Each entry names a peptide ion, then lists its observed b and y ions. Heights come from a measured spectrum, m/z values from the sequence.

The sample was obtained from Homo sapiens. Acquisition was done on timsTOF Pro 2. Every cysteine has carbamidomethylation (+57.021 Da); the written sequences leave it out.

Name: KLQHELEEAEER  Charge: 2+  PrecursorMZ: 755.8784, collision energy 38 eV
370.245: 88 b(3),
507.304: 45 b(4),
633.284: 100 y(5),
636.346: 41 b(5),
749.430: 12 b(6),
762.326: 37 y(6),
875.411: 84 y(7),
1004.453: 14 y(8),
1078.553: 49 b(9),
1141.512: 77 y(9),
1269.571: 12 y(10),
1336.638: 12 b(11),
1382.655: 58 y(11)

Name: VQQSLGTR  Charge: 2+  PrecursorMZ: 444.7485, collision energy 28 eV
333.188: 75 y(3),
443.225: 17 b(4),
446.272: 36 y(4),
533.304: 100 y(5),
613.330: 7 b(6),
661.363: 72 y(6),
789.421: 34 y(7)

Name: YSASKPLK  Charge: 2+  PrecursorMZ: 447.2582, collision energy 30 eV
251.103: 18 b(2),
260.197: 18 y(2),
357.250: 100 y(3),
485.345: 40 y(4),
572.377: 61 y(5),
643.414: 47 y(6),
730.446: 27 y(7)

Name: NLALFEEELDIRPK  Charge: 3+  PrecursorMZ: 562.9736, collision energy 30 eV
371.235: 87 y(6)(2+),
400.267: 31 y(3),
513.351: 89 y(4),
564.798: 47 y(9)(2+),
628.378: 35 y(5),
638.333: 12 y(10)(2+),
1128.589: 58 y(9),
1275.658: 100 y(10)